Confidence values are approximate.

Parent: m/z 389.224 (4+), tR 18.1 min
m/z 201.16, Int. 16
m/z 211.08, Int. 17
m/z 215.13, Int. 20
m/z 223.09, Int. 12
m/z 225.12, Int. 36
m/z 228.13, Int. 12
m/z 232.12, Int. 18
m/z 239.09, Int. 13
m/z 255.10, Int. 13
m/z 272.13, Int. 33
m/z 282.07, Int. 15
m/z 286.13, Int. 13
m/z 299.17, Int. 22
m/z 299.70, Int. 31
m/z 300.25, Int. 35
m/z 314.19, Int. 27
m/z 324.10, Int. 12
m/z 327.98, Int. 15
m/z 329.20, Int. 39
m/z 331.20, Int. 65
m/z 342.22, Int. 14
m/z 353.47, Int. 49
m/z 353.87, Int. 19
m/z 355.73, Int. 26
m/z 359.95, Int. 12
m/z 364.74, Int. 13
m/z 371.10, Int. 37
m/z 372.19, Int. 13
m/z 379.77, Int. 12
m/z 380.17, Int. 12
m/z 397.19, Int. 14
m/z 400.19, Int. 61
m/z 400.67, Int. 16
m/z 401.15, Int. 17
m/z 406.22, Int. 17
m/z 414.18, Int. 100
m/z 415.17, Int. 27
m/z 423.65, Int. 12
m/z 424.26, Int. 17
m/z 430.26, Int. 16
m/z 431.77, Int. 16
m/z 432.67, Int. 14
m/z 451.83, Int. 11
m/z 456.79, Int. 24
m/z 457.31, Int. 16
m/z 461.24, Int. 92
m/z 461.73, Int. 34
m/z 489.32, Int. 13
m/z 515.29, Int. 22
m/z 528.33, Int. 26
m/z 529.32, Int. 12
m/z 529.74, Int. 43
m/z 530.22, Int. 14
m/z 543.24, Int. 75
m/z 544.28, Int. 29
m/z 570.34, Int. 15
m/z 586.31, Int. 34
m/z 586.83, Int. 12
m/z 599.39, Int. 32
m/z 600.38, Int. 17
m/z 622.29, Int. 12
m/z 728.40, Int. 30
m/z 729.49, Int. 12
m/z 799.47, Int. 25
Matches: {"RAADEVLAEAKKPR": "high, 99%"}
Modifications: none | Formula: C66H116N22O21 | Matched intensity: 36% | Cleavages seen: 10 of 13 | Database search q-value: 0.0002 | Protein match: Parafibromin (CDC73, Q6P1J9) | Organism: Homo sapiens | Measured neutral mass: 1552.867 Da
Labelled peaks:
* 272.13 = y2
* 528.33 = y4
* 599.39 = y5
* 300.25 = y5(2+)
* 728.40 = y6
* 799.47 = y7
* 400.67 = y7(2+)
* 456.79 = y8(2+)
* 228.13 = b2
* 299.17 = b3
* 414.18 = b4
* 543.24 = b5
* 255.10 = y2-17
* 211.08 = b2-17
* 397.19 = b4-17
* 415.17 = b4 M+1
* 529.32 = y4 M+1
* 544.28 = b5 M+1
* 600.38 = y5 M+1
* 729.49 = y6 M+1

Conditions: The analysed material came from Homo sapiens. Streptavidin-agarose affinity purification of biotinylated proteins from one 15 cm dish; on-bead tryptic digestion; LC-MS/MS on LTQ Orbitrap with 45 or 60 min gradients; MaxQuant analysis. The sample: strain: HEK293A; material: cells; genotype: co-transfected NTD-RRP1B and CTD-PP1g split TurboID; treatment: biotin labeling; time: 4 h biotin labeling; extract: streptavidin affinity purification, on-bead digestion. The enzyme used for digestion was trypsin. Fragment spectra were generated by HCD and measured on LTQ Orbitrap. Fragments were measured at unit resolution, so match them within 0.5 m/z.